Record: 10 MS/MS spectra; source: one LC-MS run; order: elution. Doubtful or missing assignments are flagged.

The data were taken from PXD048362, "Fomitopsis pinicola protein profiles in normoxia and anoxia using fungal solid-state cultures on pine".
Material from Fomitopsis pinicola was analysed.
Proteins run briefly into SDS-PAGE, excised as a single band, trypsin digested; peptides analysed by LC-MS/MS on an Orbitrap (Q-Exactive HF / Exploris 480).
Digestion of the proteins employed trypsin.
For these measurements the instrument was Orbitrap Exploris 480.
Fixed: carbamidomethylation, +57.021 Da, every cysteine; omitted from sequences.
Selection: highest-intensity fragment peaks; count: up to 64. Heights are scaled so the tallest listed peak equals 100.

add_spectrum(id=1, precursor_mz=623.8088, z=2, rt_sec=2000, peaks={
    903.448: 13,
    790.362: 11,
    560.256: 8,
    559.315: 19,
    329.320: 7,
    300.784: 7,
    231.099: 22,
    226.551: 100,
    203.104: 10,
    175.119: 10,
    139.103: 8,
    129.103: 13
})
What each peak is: 175.119 y1, 203.104 a2, 231.099 b2, 560.256 y4, 790.362 y6, 903.448 y7
Possible identities:
1. TELLTEPQCR: very high, 99%

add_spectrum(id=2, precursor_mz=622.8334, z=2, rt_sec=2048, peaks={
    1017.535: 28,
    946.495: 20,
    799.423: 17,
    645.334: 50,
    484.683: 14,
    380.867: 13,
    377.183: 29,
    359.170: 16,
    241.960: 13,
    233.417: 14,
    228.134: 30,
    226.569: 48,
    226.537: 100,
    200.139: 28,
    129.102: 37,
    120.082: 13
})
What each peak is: 200.139 a2, 228.134 b2, 645.334 y7, 946.495 y10, 1017.535 y11
Possible identities:
1. NLASTLPGGTGTR: high, 90%

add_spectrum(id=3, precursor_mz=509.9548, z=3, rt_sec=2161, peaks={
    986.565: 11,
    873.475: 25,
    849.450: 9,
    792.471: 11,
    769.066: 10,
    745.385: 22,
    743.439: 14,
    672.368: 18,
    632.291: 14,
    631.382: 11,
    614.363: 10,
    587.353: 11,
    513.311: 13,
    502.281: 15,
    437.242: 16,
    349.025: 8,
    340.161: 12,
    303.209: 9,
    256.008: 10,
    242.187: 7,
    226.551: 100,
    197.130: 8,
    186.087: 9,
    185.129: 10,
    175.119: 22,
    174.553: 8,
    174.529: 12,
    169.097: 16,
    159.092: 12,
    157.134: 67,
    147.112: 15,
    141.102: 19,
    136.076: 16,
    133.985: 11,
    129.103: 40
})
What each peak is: 157.134 a2, 175.119 y1, 185.129 b2, 437.242 y8^2, 632.291 y6, 672.368 y13^2, 745.385 y7, 873.475 y8, 986.565 y9
Possible identities:
1. AIGQTAIKIDAAAER: high, 90%

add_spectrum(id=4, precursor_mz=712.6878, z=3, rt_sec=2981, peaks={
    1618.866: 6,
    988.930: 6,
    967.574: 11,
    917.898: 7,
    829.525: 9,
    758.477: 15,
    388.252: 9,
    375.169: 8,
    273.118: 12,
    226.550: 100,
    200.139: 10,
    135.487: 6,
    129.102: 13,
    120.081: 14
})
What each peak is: 129.102 y1-H2O, 273.118 b3, 388.252 y3, 758.477 y7, 829.525 y8
Possible identities:
1. SGQYGAAGVCNGGGAASAIVIQK: low, 60%

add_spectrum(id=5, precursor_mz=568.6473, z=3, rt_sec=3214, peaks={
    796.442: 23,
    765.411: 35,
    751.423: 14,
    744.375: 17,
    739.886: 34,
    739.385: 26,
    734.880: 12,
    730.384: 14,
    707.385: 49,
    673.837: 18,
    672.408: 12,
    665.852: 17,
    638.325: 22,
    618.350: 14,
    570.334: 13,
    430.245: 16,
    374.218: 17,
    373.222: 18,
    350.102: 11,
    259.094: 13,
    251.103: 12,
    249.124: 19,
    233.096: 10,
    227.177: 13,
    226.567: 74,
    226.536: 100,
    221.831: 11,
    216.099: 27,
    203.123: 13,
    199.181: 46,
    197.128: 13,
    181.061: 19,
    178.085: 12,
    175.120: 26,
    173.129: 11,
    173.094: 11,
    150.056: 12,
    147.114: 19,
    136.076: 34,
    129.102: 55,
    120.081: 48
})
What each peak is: 120.081 imm(F), 175.120 y1, 199.181 a2, 227.177 b2, 430.245 y4, 665.852 y11^2, 707.385 y12-CH4SO^2, 730.384 y12-H2O^2, 739.385 y12^2, 739.886 y12^2 M+1, 765.411 b13^2
Possible identities:
1. LLFEQQVLM[+15.9949]RPSAR: high, 90%

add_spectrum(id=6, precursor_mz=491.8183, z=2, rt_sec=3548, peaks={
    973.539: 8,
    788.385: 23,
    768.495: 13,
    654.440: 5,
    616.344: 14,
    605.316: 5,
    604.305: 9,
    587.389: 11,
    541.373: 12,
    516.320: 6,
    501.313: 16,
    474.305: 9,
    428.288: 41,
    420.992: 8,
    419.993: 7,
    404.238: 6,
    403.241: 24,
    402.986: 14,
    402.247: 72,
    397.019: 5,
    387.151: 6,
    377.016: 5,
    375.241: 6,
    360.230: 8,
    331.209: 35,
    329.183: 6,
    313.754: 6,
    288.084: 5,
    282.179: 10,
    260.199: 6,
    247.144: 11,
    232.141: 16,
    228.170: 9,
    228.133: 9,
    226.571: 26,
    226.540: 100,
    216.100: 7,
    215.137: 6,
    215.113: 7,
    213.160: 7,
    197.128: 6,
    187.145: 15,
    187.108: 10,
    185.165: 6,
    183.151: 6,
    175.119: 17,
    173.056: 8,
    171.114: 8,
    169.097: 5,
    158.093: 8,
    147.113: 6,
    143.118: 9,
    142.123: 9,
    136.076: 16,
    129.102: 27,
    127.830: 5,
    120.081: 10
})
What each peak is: 129.102 y1-H2O, 147.113 y1, 187.145 a2, 197.128 b2-H2O, 215.137 b2, 260.199 y2, 329.183 b3, 428.288 y4, 541.373 y5, 768.495 y7
Possible identities:
1. LTNILPAIK: high, 90%
Another precursor seems to contribute: VKFVIVGDDVAVGR, charge 3, m/z 491.95; its peaks: 175.119 y1, 228.170 b2, 232.141 y2, 331.209 y3, 375.241 b3, 402.247 y4, 474.305 b4, 501.313 y5, 587.389 b5, 616.344 y6, 973.539 b9

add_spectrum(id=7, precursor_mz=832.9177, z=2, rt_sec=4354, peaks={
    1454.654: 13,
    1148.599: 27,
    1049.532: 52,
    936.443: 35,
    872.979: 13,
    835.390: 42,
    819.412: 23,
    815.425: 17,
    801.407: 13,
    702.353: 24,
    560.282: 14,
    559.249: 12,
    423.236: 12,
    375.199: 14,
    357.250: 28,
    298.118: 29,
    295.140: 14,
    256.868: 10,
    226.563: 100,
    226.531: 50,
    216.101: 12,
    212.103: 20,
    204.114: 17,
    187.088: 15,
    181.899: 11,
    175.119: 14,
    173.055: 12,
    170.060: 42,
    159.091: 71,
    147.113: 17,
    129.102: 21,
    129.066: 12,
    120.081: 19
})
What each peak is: 120.081 imm(F), 175.119 y1, 187.088 b2-H2O, 423.236 y3, 835.390 y7, 936.443 y8, 1049.532 y9, 1148.599 y10
Possible identities:
1. FGPNTVLTPAEDFTR: high, 90%

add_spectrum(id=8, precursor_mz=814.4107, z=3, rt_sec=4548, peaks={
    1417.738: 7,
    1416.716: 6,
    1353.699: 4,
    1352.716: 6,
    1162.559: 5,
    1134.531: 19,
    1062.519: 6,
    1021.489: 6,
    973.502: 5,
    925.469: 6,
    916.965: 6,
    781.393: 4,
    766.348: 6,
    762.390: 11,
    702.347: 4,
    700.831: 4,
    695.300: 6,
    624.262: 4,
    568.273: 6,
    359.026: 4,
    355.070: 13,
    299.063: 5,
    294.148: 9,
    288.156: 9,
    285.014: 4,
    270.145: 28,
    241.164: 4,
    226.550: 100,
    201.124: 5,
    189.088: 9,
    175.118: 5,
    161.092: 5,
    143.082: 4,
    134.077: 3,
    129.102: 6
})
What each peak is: 129.102 y1-H2O, 161.092 a2, 189.088 b2, 270.145 b3-H2O, 288.156 b3, 294.148 y2, 624.262 y6, 695.300 y7, 702.347 y8-CH4SO, 766.348 y8, 1352.716 y14-CH4SO, 1416.716 y14
Possible identities:
1. STVLSVDWHPNNVLLAAGSADM[+15.9949]K: high, 90%

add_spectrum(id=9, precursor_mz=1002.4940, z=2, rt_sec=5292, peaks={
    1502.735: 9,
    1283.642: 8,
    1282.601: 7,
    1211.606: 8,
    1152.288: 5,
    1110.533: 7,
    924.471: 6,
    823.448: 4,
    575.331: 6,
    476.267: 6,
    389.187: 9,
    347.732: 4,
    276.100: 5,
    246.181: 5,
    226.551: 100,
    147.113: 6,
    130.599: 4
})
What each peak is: 147.113 y1, 246.181 y2, 276.100 internal AGM[+15.9949], 389.187 b4, 476.267 y4, 575.331 y5, 924.471 y8, 1110.533 y9, 1211.606 y10, 1502.735 y13
Possible identities:
1. IAGM[+15.9949]LGYATWADYVTEVK: very high, 99%

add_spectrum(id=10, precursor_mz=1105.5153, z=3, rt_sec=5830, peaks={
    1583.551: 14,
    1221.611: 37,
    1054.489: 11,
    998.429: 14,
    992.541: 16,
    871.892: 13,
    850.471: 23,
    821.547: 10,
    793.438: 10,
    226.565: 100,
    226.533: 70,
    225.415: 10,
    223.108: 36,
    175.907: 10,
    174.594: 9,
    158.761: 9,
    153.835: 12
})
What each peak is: 223.108 a2, 793.438 y7, 850.471 y8, 992.541 y10, 1221.611 y12
Possible identities:
1. SYGSTSASEASSHLSDELNAVNDAAGAALDYLK: low, 60%